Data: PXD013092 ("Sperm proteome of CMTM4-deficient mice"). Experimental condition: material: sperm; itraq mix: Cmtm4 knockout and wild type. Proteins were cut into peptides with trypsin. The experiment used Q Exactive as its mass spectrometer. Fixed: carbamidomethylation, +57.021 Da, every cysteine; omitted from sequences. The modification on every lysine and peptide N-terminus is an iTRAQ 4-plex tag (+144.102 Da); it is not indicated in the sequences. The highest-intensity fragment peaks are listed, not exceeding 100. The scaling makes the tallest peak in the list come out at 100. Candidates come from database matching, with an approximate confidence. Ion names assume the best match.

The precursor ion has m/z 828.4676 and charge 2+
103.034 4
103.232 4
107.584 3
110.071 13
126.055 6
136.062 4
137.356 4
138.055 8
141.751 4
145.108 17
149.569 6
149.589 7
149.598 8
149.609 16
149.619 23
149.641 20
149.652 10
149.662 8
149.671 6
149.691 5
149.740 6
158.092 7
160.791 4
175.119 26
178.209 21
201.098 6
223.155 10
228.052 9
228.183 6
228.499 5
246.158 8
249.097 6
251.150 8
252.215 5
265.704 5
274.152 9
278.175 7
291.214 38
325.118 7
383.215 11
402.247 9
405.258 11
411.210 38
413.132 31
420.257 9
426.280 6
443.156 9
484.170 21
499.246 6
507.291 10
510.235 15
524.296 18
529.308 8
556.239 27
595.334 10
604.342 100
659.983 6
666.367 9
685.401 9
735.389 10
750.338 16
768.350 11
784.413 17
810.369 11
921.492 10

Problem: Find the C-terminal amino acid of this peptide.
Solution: K, that is, lysine.

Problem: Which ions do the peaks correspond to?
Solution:
ion	m/z
y1 +K	291.214
y2 +E	420.257
y3 +S	507.291
y4 +P	604.342
b1 +E	274.152
b2 +H	411.210
b3 +I	524.296
b4 +A	595.334
b5 +A	666.367
y2-H2O	402.247
b6-H2O	735.389
b8-H2O	921.492
a1	246.158
a2	383.215
imm(H)	110.071
intact tag	145.108

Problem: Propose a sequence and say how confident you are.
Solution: EHIAASVSIPSEK [0.99]

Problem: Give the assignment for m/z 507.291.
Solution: The identity of the m/z 507.291 peak is y3: the last 3 residues (SEK), charge 1+.

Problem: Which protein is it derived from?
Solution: Large proline-rich protein BAG6 (Bag6, Q9Z1R2), residues 44 to 56.

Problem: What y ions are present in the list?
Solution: y1, y2, y3 and y4.

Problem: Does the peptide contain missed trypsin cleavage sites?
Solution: None present.